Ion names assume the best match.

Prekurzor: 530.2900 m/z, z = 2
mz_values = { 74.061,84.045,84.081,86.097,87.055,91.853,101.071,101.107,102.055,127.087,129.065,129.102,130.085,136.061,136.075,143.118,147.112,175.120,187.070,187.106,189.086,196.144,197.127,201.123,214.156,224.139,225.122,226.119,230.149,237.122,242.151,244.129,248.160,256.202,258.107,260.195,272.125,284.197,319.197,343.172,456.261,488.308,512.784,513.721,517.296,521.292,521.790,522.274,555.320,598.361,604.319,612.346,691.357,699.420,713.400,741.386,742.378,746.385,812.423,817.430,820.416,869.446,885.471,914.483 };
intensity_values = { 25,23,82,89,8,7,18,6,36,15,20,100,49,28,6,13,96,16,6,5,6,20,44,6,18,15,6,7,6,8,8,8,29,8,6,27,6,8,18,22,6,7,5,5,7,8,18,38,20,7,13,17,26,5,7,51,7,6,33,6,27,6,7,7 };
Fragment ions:
y1+ +K: 147.112
y2+ +T: 248.160
y3+ +A: 319.197
b3+ +RAD: 343.172
b4+ +L: 456.261
b5+ +V: 555.320
b6+ +G: 612.346
b7+ +E: 741.386
b8+ +A: 812.423
y1-H2O+: 129.102
y1-NH3+: 130.085
y2-H2O+: 230.149
y5-H2O++: 244.129
y9-H2O+: 885.471
precursor-H2O++: 521.292
internal GEA: 258.107
Imm-T: 74.061
Imm-E-H2O: 84.045
Imm-K-NH3: 84.081
Imm-L/I: 86.097
Imm-K: 101.107
Imm-E: 102.055
Rank 1: RADLVGEATK (99%)
Mods: none; Theoretical neutral mass: 1058.5720 Da; Precursor mass error: -6.2 ppm; Bonds covered: 7 of 9; Protein: Arginase (CAR1, P00812); Position in protein: 91-100

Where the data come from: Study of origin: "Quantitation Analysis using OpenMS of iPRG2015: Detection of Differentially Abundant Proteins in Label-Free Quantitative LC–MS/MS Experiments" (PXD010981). This sample is of Saccharomyces cerevisiae origin. Benchmark study testing how statistical analysis affects the detection of differentially abundant proteins in label-free LC-MS/MS. Four samples with a constant yeast tryptic digest background were spiked with six proteins at different known amounts, and each sample was analysed in three acquisitions. This project holds the OpenMS analysis exported to mzTab. Proteins were subjected to digestion with trypsin. Fragment spectra were generated by HCD and measured on Q Exactive.